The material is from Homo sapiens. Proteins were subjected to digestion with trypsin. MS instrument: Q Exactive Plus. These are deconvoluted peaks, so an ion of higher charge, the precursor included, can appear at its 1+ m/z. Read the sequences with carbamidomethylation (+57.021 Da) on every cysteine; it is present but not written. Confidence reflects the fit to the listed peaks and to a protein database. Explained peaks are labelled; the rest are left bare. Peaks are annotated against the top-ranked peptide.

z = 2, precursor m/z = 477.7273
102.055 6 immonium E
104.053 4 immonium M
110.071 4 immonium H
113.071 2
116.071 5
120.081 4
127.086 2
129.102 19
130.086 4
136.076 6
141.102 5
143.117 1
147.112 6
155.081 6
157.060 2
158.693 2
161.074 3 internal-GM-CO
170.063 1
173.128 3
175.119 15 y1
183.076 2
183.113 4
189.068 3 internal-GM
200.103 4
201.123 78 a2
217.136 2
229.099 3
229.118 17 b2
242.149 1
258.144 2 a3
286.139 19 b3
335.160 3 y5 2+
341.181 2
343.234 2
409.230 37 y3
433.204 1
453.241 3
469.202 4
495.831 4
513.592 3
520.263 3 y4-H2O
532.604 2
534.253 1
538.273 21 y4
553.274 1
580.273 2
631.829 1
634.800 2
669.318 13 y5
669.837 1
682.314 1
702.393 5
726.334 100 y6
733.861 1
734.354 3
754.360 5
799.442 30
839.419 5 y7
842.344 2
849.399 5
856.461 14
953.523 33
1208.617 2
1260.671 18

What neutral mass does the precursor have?
Computed: 953.440 Da. Method: (m/z − 1.00728) × 2.

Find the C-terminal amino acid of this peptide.
Arginine, R.

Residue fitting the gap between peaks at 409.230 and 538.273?
Measured gap 129.043 versus residue mass 129.043: a match to glutamate (E).

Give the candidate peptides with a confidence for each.
1. DLGMEPHR 99%

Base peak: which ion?
The peak at m/z 726.334 is assigned to y6, which represents the last 6 residues (GMEPHR), charge 1+.

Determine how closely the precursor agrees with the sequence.
Against the calculated m/z of 477.7267, the error is +1.2 ppm.